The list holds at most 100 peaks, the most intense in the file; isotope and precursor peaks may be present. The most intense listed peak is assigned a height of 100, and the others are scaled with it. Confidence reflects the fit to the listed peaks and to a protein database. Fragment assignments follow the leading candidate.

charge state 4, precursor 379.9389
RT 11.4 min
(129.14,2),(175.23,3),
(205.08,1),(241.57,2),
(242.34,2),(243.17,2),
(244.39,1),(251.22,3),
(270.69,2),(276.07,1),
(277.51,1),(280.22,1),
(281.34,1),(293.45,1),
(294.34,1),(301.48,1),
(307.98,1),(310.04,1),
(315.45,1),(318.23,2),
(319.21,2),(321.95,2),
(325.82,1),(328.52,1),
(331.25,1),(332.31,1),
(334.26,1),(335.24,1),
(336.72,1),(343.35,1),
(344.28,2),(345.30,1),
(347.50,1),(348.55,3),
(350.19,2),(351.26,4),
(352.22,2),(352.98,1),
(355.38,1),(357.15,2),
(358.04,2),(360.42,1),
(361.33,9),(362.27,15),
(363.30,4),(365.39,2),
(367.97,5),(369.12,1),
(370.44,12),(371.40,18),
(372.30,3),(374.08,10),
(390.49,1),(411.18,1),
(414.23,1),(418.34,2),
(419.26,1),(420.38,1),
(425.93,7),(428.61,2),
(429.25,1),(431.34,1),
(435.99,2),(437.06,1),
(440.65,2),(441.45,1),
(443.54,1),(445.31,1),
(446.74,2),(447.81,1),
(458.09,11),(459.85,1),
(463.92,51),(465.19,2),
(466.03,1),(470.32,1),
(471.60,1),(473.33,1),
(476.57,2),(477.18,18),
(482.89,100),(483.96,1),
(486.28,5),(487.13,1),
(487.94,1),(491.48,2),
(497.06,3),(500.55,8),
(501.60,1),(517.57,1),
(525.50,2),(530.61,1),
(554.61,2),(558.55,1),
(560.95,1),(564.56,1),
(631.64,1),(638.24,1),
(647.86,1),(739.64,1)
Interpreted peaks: 361.33 = y_7-H2O++ | 362.27 = a_4 | 370.44 = y_7++ | 463.92 = y_12+++ | 465.19 = y_4-H2O | 466.03 = y_4-H2O 13C
Top candidate: AGNFKEMNAAHQAK
Probability correct: 0.98
Close rivals: -
Mods: none
Monoisotopic mass: 1515.7252 Da
Precursor mass error: +0.8 ppm
Intensity explained: 23%
Backbone bonds with an ion: 2 of 13
Source protein: Uncharacterized protein (CGI_10005411, K1R4R5)
Species: Magallana gigas
Order taken from the database: A1-G2, N3-M7, N8-K14

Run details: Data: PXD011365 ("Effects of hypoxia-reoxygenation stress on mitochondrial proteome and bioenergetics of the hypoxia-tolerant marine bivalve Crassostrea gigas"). Taxonomy: Magallana gigas. The sample: material: gill mitochondria. Digestion was done with trypsin. The peptide ions were fragmented by CID. The fragment scans are low resolution (about ±0.5 m/z).